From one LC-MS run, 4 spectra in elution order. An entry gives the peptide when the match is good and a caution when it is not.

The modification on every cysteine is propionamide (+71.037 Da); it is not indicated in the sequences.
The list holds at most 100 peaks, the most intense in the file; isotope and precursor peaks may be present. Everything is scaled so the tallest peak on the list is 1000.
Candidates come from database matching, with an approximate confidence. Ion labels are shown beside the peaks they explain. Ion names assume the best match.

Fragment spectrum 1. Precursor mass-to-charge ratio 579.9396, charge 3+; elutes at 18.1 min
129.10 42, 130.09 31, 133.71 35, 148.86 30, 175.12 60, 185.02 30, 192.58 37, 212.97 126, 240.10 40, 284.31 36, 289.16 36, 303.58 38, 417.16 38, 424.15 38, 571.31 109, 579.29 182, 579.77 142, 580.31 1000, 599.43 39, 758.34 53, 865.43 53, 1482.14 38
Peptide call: no confident match
Measured neutral mass: 1736.797 Da

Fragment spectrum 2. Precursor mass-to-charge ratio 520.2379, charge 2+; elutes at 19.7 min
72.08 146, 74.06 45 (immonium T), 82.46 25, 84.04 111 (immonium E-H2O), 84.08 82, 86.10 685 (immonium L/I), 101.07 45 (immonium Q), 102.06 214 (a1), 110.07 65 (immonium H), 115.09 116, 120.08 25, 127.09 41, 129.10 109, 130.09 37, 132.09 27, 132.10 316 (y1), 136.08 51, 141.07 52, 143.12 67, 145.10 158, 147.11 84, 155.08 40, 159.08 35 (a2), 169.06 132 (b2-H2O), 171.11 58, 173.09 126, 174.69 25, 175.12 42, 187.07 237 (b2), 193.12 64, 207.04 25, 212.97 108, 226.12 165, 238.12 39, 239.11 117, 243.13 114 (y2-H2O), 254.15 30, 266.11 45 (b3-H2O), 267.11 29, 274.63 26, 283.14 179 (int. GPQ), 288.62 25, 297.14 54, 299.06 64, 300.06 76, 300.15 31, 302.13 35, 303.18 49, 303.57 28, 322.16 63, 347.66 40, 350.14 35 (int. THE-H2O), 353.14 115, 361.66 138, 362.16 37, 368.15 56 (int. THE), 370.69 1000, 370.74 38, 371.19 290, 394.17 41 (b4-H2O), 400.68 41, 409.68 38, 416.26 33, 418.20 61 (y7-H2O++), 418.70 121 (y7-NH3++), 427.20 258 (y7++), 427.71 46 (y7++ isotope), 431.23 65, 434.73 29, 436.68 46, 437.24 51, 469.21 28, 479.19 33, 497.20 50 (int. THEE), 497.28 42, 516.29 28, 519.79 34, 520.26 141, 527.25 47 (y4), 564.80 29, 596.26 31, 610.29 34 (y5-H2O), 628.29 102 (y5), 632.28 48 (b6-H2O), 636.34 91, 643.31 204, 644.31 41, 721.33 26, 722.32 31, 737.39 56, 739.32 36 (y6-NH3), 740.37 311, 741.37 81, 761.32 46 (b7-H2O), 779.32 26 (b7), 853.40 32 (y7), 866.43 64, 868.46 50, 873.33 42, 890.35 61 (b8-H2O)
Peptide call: EGPQTHEEL (65%)
Measured neutral mass: 1038.461 Da
Probable second peptide in the scan: EGIPPDQQR (2+), giving 175.12 -> y1, 300.15 -> b3, 303.18 -> y2, 431.23 -> y3, 643.31 -> y5, 740.37 -> y6

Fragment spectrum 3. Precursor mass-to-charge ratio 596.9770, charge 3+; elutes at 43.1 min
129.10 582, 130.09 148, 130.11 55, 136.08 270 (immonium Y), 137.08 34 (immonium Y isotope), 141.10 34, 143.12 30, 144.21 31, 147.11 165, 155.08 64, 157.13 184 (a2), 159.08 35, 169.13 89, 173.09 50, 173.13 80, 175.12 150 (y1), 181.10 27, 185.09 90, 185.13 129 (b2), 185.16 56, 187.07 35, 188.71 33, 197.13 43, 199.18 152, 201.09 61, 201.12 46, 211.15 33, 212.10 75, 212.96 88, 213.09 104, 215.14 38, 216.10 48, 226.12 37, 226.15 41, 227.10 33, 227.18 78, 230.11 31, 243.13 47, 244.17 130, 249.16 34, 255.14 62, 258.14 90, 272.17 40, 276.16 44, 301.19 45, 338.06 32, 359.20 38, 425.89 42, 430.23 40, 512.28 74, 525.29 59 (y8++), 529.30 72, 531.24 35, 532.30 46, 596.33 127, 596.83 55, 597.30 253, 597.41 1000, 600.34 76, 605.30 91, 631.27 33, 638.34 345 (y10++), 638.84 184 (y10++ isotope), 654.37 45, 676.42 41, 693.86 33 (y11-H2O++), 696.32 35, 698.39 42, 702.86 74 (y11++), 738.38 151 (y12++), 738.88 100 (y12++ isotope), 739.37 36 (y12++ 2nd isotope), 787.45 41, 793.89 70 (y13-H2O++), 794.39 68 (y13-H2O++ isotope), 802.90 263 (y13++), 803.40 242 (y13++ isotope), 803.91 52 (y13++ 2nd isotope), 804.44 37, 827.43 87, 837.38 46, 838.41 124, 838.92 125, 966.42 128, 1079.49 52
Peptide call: LAEAEPEVEVEVYRR (98%)
Mods: none; Theoretical neutral mass: 1787.9054 Da; Source protein: KIAA0930 (KIAA0930, A0AAA9STC6); Protein's organism: Bos taurus; Measured neutral mass: 1787.909 Da; Residues the ladder does not order: L1-A2, P6-E7, V8-R14

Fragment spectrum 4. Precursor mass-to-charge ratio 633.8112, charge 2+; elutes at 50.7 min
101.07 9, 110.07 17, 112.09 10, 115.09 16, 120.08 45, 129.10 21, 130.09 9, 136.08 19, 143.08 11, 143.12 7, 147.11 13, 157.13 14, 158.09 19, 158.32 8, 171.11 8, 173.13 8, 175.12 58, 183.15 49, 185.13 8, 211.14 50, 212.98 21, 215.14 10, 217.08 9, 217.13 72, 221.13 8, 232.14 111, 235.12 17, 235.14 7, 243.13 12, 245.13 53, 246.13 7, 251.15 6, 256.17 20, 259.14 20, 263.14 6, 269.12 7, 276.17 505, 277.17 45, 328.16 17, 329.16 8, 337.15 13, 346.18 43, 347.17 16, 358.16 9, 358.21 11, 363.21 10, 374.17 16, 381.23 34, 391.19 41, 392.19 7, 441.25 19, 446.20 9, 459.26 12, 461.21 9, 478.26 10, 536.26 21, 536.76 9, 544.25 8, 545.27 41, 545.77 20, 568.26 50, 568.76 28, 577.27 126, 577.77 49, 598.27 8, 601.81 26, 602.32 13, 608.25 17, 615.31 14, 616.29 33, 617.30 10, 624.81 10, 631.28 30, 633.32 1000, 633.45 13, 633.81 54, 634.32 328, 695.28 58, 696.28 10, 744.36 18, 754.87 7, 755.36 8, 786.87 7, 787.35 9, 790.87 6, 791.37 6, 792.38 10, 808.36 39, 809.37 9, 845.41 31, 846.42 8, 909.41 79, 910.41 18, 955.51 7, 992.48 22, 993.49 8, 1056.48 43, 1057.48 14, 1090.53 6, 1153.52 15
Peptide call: unknown
Measured neutral mass: 1265.608 Da

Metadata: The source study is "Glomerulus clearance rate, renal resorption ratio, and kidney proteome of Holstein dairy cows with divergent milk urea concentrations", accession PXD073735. Source organism: Bos taurus. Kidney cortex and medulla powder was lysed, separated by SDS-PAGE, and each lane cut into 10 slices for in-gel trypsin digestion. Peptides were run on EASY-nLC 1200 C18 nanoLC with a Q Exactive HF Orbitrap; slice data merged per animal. Sample conditions: strain: German Holstein; material: kidney cortex and medulla; medium: total mixed ration, 15% crude protein. The sample was digested using trypsin. Acquired on Q Exactive HF.